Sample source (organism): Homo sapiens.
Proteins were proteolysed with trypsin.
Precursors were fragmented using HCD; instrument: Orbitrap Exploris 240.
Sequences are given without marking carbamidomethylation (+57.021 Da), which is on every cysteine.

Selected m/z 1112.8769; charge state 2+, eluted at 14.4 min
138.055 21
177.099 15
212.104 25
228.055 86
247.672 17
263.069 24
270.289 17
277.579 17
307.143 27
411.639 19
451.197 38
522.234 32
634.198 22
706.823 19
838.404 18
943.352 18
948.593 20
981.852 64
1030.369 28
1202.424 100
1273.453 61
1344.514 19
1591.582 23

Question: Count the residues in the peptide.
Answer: The peptide has 20 residues.

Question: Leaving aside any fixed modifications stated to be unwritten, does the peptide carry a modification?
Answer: Yes, namely oxidation on M1.

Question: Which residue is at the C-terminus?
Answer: Lysine, i.e. K.

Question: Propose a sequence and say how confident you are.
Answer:
1. M[Oxidation]DPNCSCAAGDSCTCAGSCK (prob. 99%)

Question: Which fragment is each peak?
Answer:
  1202.424 y11
  981.852 y18^2
  1273.453 y12
  451.197 y4
  522.234 y5
  1030.369 y9
  307.143 y2
  212.104 PN internal
  263.069 b2
  1591.582 y15
  634.198 b5
  1344.514 y13
  943.352 y8

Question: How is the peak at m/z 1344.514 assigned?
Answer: The ion y13 gives the peak at m/z 1344.514; it corresponds to the last 13 residues (AAGDSCTCAGSCK), charge 1+.

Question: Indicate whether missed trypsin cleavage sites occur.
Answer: None.

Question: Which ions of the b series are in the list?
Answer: b2 and b5.

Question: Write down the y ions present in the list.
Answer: y2, y4, y5, y8, y9, y11, y12, y13, y15 and y18.